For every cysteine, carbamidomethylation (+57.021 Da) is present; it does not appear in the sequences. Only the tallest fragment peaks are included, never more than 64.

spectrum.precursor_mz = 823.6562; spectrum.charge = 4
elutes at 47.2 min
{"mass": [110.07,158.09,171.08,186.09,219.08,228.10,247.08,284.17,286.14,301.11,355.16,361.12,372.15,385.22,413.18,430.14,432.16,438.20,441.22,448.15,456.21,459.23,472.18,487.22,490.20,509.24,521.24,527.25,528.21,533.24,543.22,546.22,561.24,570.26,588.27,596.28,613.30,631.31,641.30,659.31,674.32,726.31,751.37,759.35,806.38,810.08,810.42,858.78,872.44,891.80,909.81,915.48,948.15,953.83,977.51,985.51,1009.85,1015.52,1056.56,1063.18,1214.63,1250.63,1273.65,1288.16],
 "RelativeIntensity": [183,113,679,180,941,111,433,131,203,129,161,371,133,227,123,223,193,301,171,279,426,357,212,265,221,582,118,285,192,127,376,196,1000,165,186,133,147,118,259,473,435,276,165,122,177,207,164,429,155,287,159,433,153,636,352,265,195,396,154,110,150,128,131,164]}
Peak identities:
mz,ion
284.17,y2
385.22,y3
759.35,y6
872.44,y7
985.51,y8
1056.56,y9
1250.63,y11
751.37,y13^2
858.78,y22^3
891.80,y23^3
915.48,y24^3
953.83,y25^3
977.51,y26^3
1015.52,y27^3
247.08,b2
361.12,b3
432.16,b4
674.32,y12-NH3^2
219.08,a2
286.14,int. DAV
301.11,int. NAD
372.15,int. NADA
110.07,imm. H
Possible peptides:
#1 DMNADAVFAFQLRNPVHNGHALLMQDTHK at M+1 | very low
#2 DMNADAVFAFQLRN(+0.98)PVHNGHALLMQDTHK | very low
#3 DMNADAVFAFQ(+0.98)LRNPVHNGHALLMQDTHK | very low
#4 DMNADAVFAFQLRNPVHN(+0.98)GHALLMQDTHK | very low

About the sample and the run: Organism: Homo sapiens. The sample was digested using trypsin. Fragmentation mode: HCD.